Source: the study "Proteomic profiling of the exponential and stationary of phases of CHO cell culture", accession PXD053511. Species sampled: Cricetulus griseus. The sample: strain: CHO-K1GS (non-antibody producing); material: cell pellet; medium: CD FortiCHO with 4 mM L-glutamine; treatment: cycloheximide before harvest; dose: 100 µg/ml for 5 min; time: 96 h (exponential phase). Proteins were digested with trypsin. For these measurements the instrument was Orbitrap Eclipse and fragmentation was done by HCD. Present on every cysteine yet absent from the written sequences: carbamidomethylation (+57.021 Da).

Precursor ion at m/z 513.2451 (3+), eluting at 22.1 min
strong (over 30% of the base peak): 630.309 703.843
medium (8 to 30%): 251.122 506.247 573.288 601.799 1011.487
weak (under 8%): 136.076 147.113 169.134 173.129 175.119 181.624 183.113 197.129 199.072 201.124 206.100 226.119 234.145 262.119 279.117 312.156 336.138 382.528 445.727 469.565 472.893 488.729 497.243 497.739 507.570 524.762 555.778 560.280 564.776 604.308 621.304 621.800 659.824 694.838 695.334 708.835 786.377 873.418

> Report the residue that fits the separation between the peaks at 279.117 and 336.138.
Peak-to-peak difference 57.021; matches glycine (G), residue mass 57.021.

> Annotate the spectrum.
175.119 (y1 +R); 560.280 (y5); 445.727 (y8++ +SSR); 524.762 (y10++ +GT); 573.288 (y11++ +P); 601.799 (y12++ +G); 630.309 (y13++ +G); 703.843 (y14++ +F); 469.565 (y14+++); 279.117 (b2 +MF); 336.138 (b3 +G); 873.418 (y8-NH3); 564.776 (y11-NH3++); 621.304 (y13-H2O++); 621.800 (y13-NH3++); 694.838 (y14-H2O++); 695.334 (y14-NH3++); 251.122 (a2); 507.570 (prec-NH3+++); 262.119 (FGG internal)

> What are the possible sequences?
MFGGPGTSSRPSSNR
Estimated probability: 99%
Other possibilities: none in contention